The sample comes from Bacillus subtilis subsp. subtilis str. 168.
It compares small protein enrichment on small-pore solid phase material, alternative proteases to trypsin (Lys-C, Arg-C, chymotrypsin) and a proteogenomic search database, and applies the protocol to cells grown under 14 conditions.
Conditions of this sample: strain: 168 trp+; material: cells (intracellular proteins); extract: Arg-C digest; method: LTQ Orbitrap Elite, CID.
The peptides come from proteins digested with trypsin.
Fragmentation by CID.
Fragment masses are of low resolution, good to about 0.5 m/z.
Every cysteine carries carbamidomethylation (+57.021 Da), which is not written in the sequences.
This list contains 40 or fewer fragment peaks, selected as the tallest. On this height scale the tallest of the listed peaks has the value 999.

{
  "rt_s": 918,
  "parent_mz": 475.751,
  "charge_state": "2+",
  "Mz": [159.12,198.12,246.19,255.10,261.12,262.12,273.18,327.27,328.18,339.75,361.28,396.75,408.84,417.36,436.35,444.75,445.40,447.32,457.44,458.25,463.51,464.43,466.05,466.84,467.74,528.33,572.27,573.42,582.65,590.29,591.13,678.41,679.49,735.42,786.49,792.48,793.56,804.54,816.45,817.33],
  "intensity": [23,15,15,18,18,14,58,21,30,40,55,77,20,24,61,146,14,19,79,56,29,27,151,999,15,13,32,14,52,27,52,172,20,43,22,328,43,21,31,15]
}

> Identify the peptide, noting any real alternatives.
GTGGPGYTIK
Estimated confidence: 0.99

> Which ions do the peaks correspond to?
361.28 (y3) | 678.41 (y6) | 339.75 (y6 2+) | 735.42 (y7) | 792.48 (y8) | 396.75 (y8 2+) | 159.12 (b2) | 273.18 (b4) | 590.29 (b7) | 804.54 (b9) | 198.12 (b3-H2O) | 255.10 (b4-H2O) | 572.27 (b7-H2O) | 786.49 (b9-H2O) | 466.84 (prec-H2O 2+) | 573.42 (b7-H2O M+1) | 679.49 (y6 M+1) | 793.56 (y8 M+1)

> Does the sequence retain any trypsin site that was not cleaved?
Zero missed sites.

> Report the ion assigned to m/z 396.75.
The peak at m/z 396.75 comes from y8 2+, that is, the last 8 residues (GGPGYTIK), charge 2+.

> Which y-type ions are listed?
y3, y6, y7 and y8.

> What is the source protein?
Peptidyl-prolyl cis-trans isomerase B (ppiB, P35137), residues 62 to 71.